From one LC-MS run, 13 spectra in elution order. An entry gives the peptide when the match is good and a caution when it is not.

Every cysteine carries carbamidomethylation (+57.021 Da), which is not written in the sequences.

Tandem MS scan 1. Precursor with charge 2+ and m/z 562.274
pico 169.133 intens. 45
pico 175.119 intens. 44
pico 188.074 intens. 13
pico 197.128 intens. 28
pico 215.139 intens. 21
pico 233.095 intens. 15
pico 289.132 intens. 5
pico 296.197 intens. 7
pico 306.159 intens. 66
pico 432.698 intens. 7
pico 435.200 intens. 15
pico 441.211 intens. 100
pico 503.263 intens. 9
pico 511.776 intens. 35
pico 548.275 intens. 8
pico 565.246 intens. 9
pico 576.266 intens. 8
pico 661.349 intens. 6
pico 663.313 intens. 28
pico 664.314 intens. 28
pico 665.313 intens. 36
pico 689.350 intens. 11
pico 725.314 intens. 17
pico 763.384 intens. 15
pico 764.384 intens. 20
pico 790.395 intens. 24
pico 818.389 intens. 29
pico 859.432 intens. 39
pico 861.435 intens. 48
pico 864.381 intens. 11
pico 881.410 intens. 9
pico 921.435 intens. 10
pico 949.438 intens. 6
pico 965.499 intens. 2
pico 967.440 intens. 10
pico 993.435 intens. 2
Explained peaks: [(175.119, "y1 +R"), (306.159, "y2 +M"), (435.200, "y3 +E"), (663.313, "y5 +VE"), (859.432, "y7 +PV"), (689.350, "b6"), (818.389, "b7 +E"), (949.438, "b8 +M"), (289.132, "y2-NH3"), (993.435, "y8-NH3"), (661.349, "a6"), (790.395, "a7"), (921.435, "a8"), (296.197, "internal PVV")]
Top hit: IEPVVEEMR, carrying a sodium ion in place of a proton (+21.982 Da) at an undetermined site
Confidence: highly likely, 90%
Runners-up: -
Neutral mass: 1122.533 Da

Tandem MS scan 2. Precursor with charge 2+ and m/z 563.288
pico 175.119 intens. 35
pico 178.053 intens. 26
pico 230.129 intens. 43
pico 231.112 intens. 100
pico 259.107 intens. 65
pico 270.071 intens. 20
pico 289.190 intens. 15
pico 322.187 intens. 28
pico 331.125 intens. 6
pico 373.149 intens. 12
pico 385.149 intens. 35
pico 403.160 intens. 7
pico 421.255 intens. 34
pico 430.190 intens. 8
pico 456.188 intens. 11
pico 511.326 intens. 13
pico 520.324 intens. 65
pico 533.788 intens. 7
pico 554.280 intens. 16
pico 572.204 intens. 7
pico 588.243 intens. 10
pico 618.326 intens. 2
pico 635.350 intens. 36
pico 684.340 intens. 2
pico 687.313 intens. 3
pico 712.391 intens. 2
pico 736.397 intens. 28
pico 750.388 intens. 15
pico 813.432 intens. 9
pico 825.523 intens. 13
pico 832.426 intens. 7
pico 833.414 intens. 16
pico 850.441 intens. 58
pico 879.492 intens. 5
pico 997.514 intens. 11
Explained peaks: [(175.119, "y1 +R"), (322.187, "y2 +F"), (421.255, "y3 +V"), (520.324, "y4 +V"), (635.350, "y5 +D"), (736.397, "y6 +T"), (850.441, "y7 +N"), (997.514, "y8 +F"), (618.326, "y5-NH3"), (832.426, "y7-H2O"), (833.414, "y7-NH3"), (259.107, "b2-NH3"), (373.149, "b3-NH3"), (588.243, "b5-H2O"), (687.313, "b6-H2O"), (554.280, "precursor-H2O++"), (331.125, "internal NTD"), (430.190, "internal NTDV")]
Top hit: QFNTDVVFR
Confidence: almost certain, 99%
Runners-up: -
PTMs: none | Source protein: Biotinidase (LOC106570600, A0A1S3M651) | Taxon: Salmo salar | Neutral mass: 1124.561 Da | Cleavage: one end was not made by the enzyme | Order not shown by the fragments: none

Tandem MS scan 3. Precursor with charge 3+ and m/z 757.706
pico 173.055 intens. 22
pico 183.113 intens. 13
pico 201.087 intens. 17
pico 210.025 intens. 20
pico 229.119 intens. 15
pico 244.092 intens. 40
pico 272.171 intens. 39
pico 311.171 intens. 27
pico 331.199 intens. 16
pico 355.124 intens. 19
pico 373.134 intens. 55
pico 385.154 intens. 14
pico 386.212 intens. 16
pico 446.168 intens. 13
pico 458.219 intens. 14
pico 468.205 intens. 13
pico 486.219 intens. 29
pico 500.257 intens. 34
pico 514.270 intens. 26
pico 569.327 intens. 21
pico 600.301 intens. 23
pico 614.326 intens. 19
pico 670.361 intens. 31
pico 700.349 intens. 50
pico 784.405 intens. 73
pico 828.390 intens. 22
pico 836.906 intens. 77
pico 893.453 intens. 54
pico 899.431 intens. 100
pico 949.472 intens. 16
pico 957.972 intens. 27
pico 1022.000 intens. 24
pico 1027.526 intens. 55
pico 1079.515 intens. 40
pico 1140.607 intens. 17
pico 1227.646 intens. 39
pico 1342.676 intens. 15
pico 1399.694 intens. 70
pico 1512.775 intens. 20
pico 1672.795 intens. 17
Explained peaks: [(272.171, "y2 +PR"), (386.212, "y3 +N"), (500.257, "y4 +N"), (670.361, "y6 +GI"), (784.405, "y7 +N"), (899.431, "y8 +D"), (1027.526, "y9 +K"), (514.270, "y9++"), (1140.607, "y10 +L"), (1227.646, "y11 +S"), (614.326, "y11++"), (1342.676, "y12 +D"), (1399.694, "y13 +G"), (700.349, "y13++"), (1512.775, "y14 +I"), (1672.795, "y15 +C"), (836.906, "y15++"), (893.453, "y16++ +I"), (957.972, "y17++ +E"), (1022.000, "y19++ +GA"), (1079.515, "y20++ +N[+0.9840]"), (229.119, "b2 +LN[+0.9840]"), (486.219, "b5 +GAE"), (828.390, "y15-NH3++"), (468.205, "b5-H2O"), (173.055, "internal N[+0.9840]G"), (201.087, "internal AE"), (244.092, "internal N[+0.9840]GA"), (373.134, "internal N[+0.9840]GAE"), (446.168, "internal CIGD")]
Top hit: LN[+0.9840]GAEICIGDSLKDNGINNPR
Confidence: almost certain, 99%
Runners-up: -
PTMs: deamidation on N2 | Source protein: Uncharacterized protein isoform X1 (LOC106581121, A0A1S3NSH8) | Taxon: Salmo salar | Neutral mass: 2270.096 Da | Order not shown by the fragments: G3-A4, G16-I17, P20-R21

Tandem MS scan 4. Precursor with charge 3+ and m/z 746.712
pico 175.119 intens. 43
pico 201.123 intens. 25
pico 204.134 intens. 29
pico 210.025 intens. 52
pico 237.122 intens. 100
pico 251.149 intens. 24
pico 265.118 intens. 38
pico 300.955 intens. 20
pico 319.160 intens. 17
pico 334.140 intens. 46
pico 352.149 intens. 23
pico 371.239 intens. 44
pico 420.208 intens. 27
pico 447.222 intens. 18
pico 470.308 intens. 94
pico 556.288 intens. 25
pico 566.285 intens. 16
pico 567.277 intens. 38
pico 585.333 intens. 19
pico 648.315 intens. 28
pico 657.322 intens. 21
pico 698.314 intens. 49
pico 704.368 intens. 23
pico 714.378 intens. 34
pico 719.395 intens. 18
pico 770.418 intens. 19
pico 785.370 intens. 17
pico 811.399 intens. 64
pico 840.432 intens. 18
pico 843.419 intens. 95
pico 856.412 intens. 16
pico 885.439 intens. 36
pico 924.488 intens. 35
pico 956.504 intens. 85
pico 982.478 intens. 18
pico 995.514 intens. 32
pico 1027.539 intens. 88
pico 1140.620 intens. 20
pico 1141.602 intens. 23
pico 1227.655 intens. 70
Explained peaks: [(204.134, "y2 +GK"), (319.160, "y3 +D"), (420.208, "y4 +T"), (567.277, "y5 +F"), (698.314, "y6 +M"), (811.399, "y7 +I"), (924.488, "y8 +I"), (995.514, "y9 +A"), (770.418, "b6"), (885.439, "b7 +D"), (657.322, "b11++"), (648.315, "b11-H2O++")]
Top hit: KRNELEDTQQAIIMFTDGK at M+1
Confidence: almost certain, 99%
Runners-up: -
PTMs: none | Source protein: C3/C5 convertase (LOC106569366, A0A1S3LZP4) | Taxon: Salmo salar | Neutral mass: 2237.114 Da (M+1 peak) | Order not shown by the fragments: K1-E6, T8-Q10, G18-K19

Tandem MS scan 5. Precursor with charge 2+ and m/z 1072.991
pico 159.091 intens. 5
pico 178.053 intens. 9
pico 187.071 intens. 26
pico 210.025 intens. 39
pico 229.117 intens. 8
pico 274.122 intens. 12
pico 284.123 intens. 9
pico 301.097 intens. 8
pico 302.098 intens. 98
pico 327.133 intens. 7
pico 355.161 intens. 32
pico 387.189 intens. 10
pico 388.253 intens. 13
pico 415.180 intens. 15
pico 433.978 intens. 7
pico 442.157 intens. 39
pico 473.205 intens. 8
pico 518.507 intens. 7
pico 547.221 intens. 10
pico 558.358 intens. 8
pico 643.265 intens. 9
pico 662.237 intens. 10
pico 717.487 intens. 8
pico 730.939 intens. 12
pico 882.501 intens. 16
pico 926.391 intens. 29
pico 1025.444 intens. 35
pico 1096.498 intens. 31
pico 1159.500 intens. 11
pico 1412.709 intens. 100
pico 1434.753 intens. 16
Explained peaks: [(388.253, "y4"), (558.358, "y6 +AV"), (1412.709, "y14"), (187.071, "b2 +DA"), (302.098, "b3 +D"), (415.180, "b4 +L"), (662.237, "b6 +CS"), (229.117, "internal DL"), (274.122, "internal LC"), (284.123, "internal PGE"), (327.133, "internal YY"), (355.161, "internal APGE")]
Top hit: DADLCSAPGEASSYYAVAVAK
Confidence: highly likely, 90%
Runners-up: -
PTMs: only the fixed ones | Neutral mass: 2143.967 Da | Cleavage: one end was not made by the enzyme | Order not shown by the fragments: D1-A2, C5-S6, P8-Y15, A16-V17, A18-K21

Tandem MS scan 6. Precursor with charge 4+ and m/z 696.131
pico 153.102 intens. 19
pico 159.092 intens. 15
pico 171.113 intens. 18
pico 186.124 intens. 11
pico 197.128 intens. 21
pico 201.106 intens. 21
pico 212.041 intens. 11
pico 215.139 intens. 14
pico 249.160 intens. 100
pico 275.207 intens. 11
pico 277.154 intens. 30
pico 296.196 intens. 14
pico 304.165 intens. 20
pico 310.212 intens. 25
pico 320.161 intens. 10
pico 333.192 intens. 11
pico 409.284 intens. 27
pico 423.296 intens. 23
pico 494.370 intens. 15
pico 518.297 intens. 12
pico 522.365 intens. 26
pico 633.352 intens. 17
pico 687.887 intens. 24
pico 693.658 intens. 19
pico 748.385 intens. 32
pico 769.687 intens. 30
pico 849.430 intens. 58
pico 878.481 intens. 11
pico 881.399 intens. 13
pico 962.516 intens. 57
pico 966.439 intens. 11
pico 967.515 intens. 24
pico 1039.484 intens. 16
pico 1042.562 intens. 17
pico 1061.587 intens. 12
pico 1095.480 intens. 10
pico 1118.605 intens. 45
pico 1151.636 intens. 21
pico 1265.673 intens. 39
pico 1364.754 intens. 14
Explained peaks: [(275.207, "y2 +KK"), (518.297, "y4 +NE"), (748.385, "y6 +TE"), (849.430, "y7 +T"), (962.516, "y8 +I"), (1061.587, "y9 +V"), (1118.605, "y10 +G"), (1265.673, "y11 +F"), (633.352, "y11++"), (1364.754, "y12 +V"), (277.154, "b2 +YL"), (878.481, "b24+++"), (304.165, "b5-H2O++"), (249.160, "a2"), (186.124, "internal GK"), (197.128, "internal IT-H2O"), (215.139, "internal IT"), (320.161, "internal GYV")]
Top hit: YLYGKIVTGTGYVVFGVITTENEKK at M+2
Confidence: highly likely, 90%
Runners-up: -
PTMs: none | Source protein: Complement C3 (LOC106595495, A0A1S3QRL5) | Taxon: Salmo salar | Neutral mass: 2780.495 Da (M+2 peak) | Order not shown by the fragments: Y1-L2, Y3-V13, T20-E21, N22-E23

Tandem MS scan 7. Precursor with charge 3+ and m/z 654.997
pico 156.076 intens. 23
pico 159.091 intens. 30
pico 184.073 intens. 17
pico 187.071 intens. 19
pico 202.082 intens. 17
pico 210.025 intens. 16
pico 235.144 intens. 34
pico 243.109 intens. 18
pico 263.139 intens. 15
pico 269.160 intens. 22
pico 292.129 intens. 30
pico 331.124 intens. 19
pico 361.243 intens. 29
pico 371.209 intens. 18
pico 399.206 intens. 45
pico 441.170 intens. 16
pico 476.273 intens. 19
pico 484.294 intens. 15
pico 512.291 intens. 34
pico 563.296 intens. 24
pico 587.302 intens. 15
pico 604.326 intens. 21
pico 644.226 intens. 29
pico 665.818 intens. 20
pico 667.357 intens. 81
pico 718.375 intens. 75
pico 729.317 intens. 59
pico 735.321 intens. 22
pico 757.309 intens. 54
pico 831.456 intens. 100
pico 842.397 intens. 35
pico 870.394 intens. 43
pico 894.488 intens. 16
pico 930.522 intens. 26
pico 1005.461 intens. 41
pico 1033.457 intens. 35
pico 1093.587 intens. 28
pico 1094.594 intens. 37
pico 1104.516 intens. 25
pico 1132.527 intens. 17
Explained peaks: [(361.243, "y3 +TIK"), (476.273, "y4 +D"), (604.326, "y5 +Q"), (718.375, "y6 +N"), (831.456, "y7 +L"), (930.522, "y8 +V"), (1093.587, "y9 +Y"), (202.082, "b3 +SGG"), (644.226, "b6 +E[+21.9819]YQ"), (757.309, "b7 +L"), (870.394, "b8 +I"), (1033.457, "b9 +Y"), (1132.527, "b10 +V"), (587.302, "y5-NH3"), (184.073, "b3-H2O"), (729.317, "a7"), (842.397, "a8"), (1005.461, "a9"), (235.144, "internal YV-CO"), (243.109, "internal NQ"), (263.139, "internal YV"), (292.129, "internal YQ"), (1094.594, "y9 iso1")]
Top hit: SGGEYQLIYVLNQDTIK plus a sodium ion in place of a proton (+21.982 Da), site not determined
Confidence: highly likely, 90%
Runners-up: -
Source protein: Complement component C9 (c9, A0A1S3LT49) | Taxon: Salmo salar | Neutral mass: 1961.969 Da

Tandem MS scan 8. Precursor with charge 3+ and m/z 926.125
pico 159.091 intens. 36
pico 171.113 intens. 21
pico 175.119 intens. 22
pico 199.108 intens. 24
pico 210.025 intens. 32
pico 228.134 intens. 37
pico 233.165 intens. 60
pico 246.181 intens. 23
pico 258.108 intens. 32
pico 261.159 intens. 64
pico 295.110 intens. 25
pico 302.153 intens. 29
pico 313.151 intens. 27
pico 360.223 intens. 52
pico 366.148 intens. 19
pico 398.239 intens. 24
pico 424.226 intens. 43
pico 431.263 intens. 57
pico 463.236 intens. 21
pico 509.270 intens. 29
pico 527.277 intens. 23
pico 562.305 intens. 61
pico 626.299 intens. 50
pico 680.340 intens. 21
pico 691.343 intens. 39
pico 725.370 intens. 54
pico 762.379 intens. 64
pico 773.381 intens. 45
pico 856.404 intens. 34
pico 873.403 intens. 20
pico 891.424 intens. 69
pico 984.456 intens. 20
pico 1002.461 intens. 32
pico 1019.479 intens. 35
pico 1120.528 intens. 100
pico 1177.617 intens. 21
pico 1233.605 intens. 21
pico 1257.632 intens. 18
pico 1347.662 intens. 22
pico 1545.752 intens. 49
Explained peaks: [(246.181, "y2 +VK"), (360.223, "y3 +N"), (431.263, "y4 +A"), (562.305, "y5 +M"), (691.343, "y6 +E"), (762.379, "y7 +A"), (891.424, "y8 +E"), (1019.479, "y9 +Q"), (1120.528, "y10 +T"), (1233.605, "y11 +I"), (1347.662, "y13 +GG"), (1545.752, "y15 +PT"), (773.381, "y15++"), (261.159, "b2 +FL"), (424.226, "b3 +Y"), (626.299, "b5 +MA"), (725.370, "b6 +V"), (873.403, "y8-H2O"), (1002.461, "y9-NH3"), (233.165, "a2"), (171.113, "internal AV"), (199.108, "internal PT"), (228.134, "internal VQ"), (258.108, "internal QE"), (295.110, "internal YM"), (302.153, "internal MAV"), (313.151, "internal PTGG"), (366.148, "internal YMA")]
Top hit: FLYMAVM[+15.9949]VQEPTGGITQEAEMANVK at M+3
Confidence: highly likely, 90%
Runners-up: -
PTMs: oxidation on M7 | Source protein: Complement C5 isoform X1 (c5, A0A1S3PRG9) | Taxon: Salmo salar | Neutral mass: 2775.353 Da (M+3 peak) | Order not shown by the fragments: F1-L2, M4-A5, M7-E10, P11-T12, V24-K25

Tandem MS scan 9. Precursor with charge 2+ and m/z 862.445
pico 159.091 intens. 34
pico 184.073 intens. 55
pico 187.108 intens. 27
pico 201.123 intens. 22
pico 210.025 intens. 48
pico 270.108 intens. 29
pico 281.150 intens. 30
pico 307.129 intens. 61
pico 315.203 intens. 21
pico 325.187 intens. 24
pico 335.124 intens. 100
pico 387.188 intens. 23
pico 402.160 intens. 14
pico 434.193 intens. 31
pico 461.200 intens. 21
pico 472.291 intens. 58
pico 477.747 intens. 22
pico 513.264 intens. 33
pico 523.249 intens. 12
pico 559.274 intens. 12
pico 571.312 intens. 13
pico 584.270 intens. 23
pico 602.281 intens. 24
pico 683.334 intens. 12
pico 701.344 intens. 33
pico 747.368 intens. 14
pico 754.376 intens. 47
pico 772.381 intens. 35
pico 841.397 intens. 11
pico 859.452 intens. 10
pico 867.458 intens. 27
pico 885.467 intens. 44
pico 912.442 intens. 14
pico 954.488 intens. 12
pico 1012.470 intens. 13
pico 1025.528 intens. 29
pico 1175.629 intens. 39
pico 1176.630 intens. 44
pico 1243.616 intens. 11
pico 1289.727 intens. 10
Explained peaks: [(281.150, "y2 +VY"), (402.160, "b4"), (602.281, "b6 +SL"), (701.344, "b7 +V"), (772.381, "b8 +A"), (885.467, "b9 +L"), (270.108, "b3-NH3"), (584.270, "b6-H2O"), (683.334, "b7-H2O"), (754.376, "b8-H2O"), (867.458, "b9-H2O"), (954.488, "b10-H2O"), (1025.528, "b11-H2O"), (387.188, "internal SAID")]
Top hit: TGQDSLVALSAIDTAVY
Confidence: highly likely, 90%
Runners-up: -
PTMs: none | Source protein: Complement C5 isoform X1 (c5, A0A1S3PRG9) | Taxon: Salmo salar | Neutral mass: 1722.875 Da | Cleavage: one end was not made by the enzyme | Order not shown by the fragments: T1-D4, S5-L6, S10-A15, V16-Y17

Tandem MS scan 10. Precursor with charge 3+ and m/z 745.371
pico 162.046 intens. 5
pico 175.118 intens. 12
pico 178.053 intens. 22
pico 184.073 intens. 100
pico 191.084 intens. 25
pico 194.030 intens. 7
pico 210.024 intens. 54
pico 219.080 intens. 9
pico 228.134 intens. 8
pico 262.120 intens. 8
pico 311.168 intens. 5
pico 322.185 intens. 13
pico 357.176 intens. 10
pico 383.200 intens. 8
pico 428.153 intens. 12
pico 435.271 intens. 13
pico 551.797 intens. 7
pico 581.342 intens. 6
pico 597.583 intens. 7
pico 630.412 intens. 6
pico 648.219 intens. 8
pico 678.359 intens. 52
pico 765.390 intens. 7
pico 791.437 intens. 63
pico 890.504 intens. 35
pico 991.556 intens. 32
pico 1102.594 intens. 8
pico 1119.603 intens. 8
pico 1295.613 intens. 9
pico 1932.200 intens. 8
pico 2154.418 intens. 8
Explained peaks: [(175.118, "y1 +R"), (322.185, "y2 +F"), (435.271, "y3 +L"), (678.359, "y5 +NE"), (791.437, "y6 +L"), (890.504, "y7 +V"), (991.556, "y8 +T"), (1119.603, "y9 +Q"), (219.080, "b2 +SM"), (1102.594, "y9-NH3"), (551.797, "y9-NH3++"), (191.084, "a2"), (228.134, "internal NL"), (357.176, "internal LNE")]
Top hit: SMFNLTEAGYQTVLNELFR at M+1
Confidence: almost certain, 98%
Runners-up: -
PTMs: none | Source protein: Myomesin 1a (Skelemin) (myom1a, A0ABM3EGU9) | Taxon: Salmo salar | Neutral mass: 2233.091 Da (M+1 peak) | Order not shown by the fragments: S1-M2, F3-Y10, N15-E16

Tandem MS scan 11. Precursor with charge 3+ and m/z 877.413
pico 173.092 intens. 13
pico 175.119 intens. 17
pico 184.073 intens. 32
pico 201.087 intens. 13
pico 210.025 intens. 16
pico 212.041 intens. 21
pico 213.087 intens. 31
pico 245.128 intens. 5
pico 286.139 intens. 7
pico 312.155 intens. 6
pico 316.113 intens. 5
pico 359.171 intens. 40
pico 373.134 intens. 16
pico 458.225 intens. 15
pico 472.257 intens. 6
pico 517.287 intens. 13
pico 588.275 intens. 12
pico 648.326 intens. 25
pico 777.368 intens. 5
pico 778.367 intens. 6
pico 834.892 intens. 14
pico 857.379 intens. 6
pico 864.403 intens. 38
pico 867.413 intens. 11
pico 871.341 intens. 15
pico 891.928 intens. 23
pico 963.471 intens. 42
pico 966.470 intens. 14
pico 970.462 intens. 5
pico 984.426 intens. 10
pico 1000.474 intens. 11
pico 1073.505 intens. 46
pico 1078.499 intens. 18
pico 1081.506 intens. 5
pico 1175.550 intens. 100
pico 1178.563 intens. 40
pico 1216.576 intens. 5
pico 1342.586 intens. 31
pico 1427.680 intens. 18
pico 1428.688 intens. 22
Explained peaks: [(175.119, "y1 +R"), (517.287, "y4 +GVW"), (648.326, "y5 +M"), (777.368, "y6 +E"), (864.403, "y7 +S"), (963.471, "y8 +V"), (1078.499, "y9 +D"), (1175.550, "y10 +P"), (588.275, "y10++"), (201.087, "b2 +AE"), (316.113, "b3 +D"), (373.134, "b4 +G"), (871.341, "b8"), (984.426, "b9 +I"), (1342.586, "b12 +PFN"), (173.092, "a2"), (213.087, "internal PD"), (245.128, "internal PF"), (286.139, "internal DGI"), (312.155, "internal PDV"), (359.171, "internal PFN"), (472.257, "internal IPFN")]
Top hit: AEDGIFTDIPFNIPDVSEMGVWR + a sodium ion in place of a proton (+21.982 Da) (site open)
Confidence: highly likely, 90%
Runners-up: -
Source protein: Complement C4 (LOC106573398, A0ABM3EVL7) | Taxon: Salmo salar | Neutral mass: 2629.217 Da

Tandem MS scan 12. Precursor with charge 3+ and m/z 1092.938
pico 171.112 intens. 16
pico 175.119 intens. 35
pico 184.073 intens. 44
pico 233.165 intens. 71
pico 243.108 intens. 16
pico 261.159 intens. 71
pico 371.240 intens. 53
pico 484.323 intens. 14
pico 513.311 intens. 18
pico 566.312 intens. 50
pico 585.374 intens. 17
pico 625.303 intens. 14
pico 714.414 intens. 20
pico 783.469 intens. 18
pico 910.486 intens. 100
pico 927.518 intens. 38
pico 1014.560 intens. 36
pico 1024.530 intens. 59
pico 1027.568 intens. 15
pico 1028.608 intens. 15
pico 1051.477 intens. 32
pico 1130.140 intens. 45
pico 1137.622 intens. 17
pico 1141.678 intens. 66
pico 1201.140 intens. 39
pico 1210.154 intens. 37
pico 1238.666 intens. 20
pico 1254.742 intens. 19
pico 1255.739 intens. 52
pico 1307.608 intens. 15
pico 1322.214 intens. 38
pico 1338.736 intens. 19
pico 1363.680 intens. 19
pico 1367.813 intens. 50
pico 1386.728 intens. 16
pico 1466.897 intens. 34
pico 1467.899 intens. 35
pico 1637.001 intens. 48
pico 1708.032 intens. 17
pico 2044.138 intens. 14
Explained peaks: [(175.119, "y1 +R"), (371.240, "y3 +PV"), (484.323, "y4 +I"), (585.374, "y5 +T"), (714.414, "y6 +E"), (1254.742, "y11"), (1367.813, "y12 +L"), (1466.897, "y13 +V"), (1637.001, "y15 +GL"), (1708.032, "y16 +A"), (1130.140, "y21++"), (1210.154, "y22++ +C"), (261.159, "b2 +FL"), (1201.140, "y22-H2O++"), (1322.214, "y24-NH3++"), (233.165, "a2"), (171.112, "internal GL"), (243.108, "internal NQ"), (1255.739, "y11 iso1"), (1467.899, "y13 iso1")]
Top hit: FLLNQQICPAMN[+0.9840]HAGLVLINSLLETIPVR at M+1
Confidence: more likely than not, 80%
Runners-up: FLLNQQICPAMNHAGLVLINSLLETIPVR at M+2 [less likely, 5%]
A deamidated peptide is hard to tell from a heavier isotope of the unmodified one.
Source protein: Phospholipid transfer protein-like (LOC106583677, A0A1S3P7R9) | Taxon: Salmo salar | Neutral mass: 3275.792 Da (M+1 peak)

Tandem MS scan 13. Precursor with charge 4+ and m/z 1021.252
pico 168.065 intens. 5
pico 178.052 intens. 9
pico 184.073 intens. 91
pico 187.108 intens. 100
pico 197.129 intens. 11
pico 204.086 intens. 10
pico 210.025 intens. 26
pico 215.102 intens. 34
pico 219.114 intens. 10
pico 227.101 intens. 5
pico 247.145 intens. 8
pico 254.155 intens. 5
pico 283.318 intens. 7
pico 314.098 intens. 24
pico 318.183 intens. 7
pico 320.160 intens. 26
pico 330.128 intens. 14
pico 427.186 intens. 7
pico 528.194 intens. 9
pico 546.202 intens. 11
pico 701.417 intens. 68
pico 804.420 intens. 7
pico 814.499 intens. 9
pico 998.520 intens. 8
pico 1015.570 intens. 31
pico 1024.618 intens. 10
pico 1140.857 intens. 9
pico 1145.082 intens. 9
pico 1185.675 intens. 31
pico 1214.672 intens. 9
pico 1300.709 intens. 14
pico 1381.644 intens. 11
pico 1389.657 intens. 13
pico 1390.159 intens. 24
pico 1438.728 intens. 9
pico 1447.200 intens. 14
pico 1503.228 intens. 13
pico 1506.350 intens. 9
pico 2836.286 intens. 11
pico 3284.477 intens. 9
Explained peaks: [(701.417, "y6"), (814.499, "y7 +L"), (1015.570, "y9 +SN"), (1185.675, "y11 +GI"), (1300.709, "y12 +D"), (1389.657, "y24++"), (215.102, "b2 +DV"), (330.128, "b3 +D"), (546.202, "b5 +DT"), (528.194, "b5-H2O"), (187.108, "a2"), (219.114, "internal AF"), (227.101, "internal PE"), (247.145, "internal FV"), (318.183, "internal AFV"), (320.160, "internal TAF"), (1390.159, "y24++ iso1")]
Top hit: DVDDTLTAFVLITMQEAHTICENYDGISNLPESIKK at M+1
Confidence: more likely than not, 75%
Runners-up: DVDDTLTAFVLITMQEAHTICEN[+0.9840]YDGISNLPESIKK [less likely, 10%]
A deamidated peptide is hard to tell from a heavier isotope of the unmodified one.
Source protein: Complement C3 isoform X1 (LOC106564830, A0A1S3L7F1) | Taxon: Salmo salar | Neutral mass: 4080.979 Da (M+1 peak)

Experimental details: Sampled organism(s): Salmo salar. Plasma diluted to 40 µg protein, in-solution trypsin digestion, ZipTip C18 cleanup; nanoLC on 50 cm Acclaim PepMap C18 coupled to Q Exactive, DDA top-10 HCD, label-free MS1 quantification with MaxQuant. The sample: material: blood plasma. The protease used was trypsin. Source instrument: Q Exactive.